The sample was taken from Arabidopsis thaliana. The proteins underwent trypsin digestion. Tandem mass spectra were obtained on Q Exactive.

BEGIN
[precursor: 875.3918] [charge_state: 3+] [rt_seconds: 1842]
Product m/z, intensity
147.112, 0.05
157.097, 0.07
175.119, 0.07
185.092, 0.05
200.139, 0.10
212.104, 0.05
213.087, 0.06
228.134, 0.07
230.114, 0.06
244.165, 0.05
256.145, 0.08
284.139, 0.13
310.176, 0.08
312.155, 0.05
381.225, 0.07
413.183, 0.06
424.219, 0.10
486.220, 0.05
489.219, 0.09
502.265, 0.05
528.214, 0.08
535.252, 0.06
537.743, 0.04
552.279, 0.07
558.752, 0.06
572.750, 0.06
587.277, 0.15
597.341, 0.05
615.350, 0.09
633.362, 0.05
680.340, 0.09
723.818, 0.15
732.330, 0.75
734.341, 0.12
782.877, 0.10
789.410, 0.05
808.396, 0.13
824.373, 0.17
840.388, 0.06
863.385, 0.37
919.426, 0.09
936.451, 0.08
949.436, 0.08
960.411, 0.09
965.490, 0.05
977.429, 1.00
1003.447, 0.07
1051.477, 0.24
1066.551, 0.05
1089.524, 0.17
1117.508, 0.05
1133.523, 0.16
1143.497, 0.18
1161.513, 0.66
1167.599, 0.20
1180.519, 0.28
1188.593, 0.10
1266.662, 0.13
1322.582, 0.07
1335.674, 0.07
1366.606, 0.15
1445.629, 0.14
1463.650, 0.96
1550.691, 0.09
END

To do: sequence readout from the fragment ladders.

The precursor appears at m/z 875.3918 with charge 3+; its neutral mass is 2623.154 Da.

Beginning at water plus a proton (19.018), read the y ions from the C-terminus:
y1 147.112: +128.094 = K
y2 310.176: +163.064 = Y
y3 424.219: +114.043 = N
y4 552.279: +128.060 = Q
y5 680.340: +128.061 = Q
y6 808.396: +128.056 = Q
y7 936.451: +128.055 = Q
y8 1051.477: +115.026 = D
y9 1180.519: +129.042 = E
y10 1366.606: +186.087 = W
y11 1463.650: +97.044 = P
y12 1550.691: +87.041 = S
MH+ minus the last y ion: 1073.47 = an open gap

Series: b; read from: N-terminus; start: a proton (1.007):
b 587.277: +586.270 = an open gap
b 734.341: +147.064 = F
b 863.385: +129.044 = E
b 977.429: +114.044 = N
b 1161.513: +184.084 = a gap (could be P + S, in either order)

Across the two ladders, b 977.429 to the complement of y 1550.691: 97.05 = P

Reading, N- to C-terminus: <gap 586.270>FENPSPWEDQQQQNYK (unresolved stretches are given as masses).

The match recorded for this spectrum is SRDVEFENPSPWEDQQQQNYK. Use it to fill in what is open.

- SRDVE: calculated 586.271, observed 586.270
Calculated mass 2623.158 Da; observed 2623.154 Da.

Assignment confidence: 0.99
Ions assigned: y1 (147.112) | internal-PS-CO (157.097) | internal-PS (185.092) | internal-NP (212.104) | internal-PW-CO (256.145) | internal-PW (284.139) | y2 (310.176) | internal-PWE (413.183) | y3 (424.219) | b8^2+ (489.219) | y4-NH3 (535.252) | b9^2+ (537.743) | y4 (552.279) | b10-NH3^2+ (572.750) | b5 (587.277) | y5 (680.340) | y11-NH3^2+ (723.818) | y11^2+ (732.330) | b6 (734.341) | y6 (808.396) | y13^2+ (824.373) | b7 (863.385) | y7-NH3 (919.426) | y7 (936.451) | a8 (949.436) | b8-NH3 (960.411) | b8 (977.429) | y8 (1051.477) | a10 (1133.523) | b10-H2O (1143.497) | b10 (1161.513) | y9 (1180.519) | y10 (1366.606) | y11-H2O (1445.629) | y11 (1463.650) | y12 (1550.691)